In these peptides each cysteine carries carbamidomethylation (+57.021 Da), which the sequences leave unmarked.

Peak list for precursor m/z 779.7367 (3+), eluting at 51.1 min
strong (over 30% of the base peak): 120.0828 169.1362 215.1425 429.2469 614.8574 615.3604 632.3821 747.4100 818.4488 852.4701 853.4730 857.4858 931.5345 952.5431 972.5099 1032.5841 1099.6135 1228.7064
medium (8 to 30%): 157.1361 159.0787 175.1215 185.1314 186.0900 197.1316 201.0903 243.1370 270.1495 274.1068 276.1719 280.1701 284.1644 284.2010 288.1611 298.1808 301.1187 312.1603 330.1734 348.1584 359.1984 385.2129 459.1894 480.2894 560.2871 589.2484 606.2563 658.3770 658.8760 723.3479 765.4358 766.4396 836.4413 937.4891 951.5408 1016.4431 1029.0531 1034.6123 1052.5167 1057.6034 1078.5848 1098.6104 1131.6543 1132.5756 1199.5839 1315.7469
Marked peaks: 857.4858 is y8+, 429.2469 is y8++, 1057.6034 is y10+ +SI, 201.0903 is b2+ +EA, 288.1611 is y3-NH3+, 952.5431 is y9-H2O+, 1016.4431 is b10-H2O+, 120.0828 is Imm-F
Top candidate: EAM(ox)M(ox)GRPGATFVSIPQDVISAK
Assignment confidence: tentative, 45%
Precursor neutral mass: 2336.188 Da

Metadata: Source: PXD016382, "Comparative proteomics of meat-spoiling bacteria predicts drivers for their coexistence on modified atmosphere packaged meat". Recorded for this sample: material: bacterial cells; medium: meat simulation medium; time: exponential growth phase. The protein sample was treated with trypsin for digestion. Mass spectrometer Q Exactive HF-X, fragmentation HCD.